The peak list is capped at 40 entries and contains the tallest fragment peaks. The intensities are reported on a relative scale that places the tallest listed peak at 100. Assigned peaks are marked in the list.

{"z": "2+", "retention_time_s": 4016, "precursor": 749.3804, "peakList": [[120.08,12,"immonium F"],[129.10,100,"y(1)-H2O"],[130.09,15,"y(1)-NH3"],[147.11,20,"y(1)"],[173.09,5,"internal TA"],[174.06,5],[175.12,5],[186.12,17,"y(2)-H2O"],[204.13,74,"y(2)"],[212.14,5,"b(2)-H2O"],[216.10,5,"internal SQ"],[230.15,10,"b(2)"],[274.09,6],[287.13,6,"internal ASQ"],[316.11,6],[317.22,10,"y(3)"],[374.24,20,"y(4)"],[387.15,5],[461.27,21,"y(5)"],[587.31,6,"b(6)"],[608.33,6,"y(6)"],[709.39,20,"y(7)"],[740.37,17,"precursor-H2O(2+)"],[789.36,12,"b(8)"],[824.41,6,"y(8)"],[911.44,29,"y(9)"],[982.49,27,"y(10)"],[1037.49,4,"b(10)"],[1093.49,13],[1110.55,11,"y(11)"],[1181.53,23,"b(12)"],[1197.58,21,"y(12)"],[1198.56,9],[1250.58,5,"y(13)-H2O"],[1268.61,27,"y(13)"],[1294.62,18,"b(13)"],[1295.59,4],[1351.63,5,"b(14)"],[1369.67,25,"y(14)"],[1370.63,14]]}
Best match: KTASQASDTFSGIGK (high)
Mods: none | Formula: C63H104N18O24 | Theoretical neutral mass: 1496.7471 Da | Share of listed intensity explained: 90% | Neutral mass: 1496.746 Da | Order not fixed by the main ion series: none

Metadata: The study's record names Macaca mulatta and Rattus norvegicus. The sample: material: dorsolateral prefrontal cortex; time: 19.5 years of age; age group: aged, low tau phosphorylation; extract: heat-stable fraction, total lysate (unenriched). The digestion used trypsin. Tandem mass spectra were obtained on Q Exactive.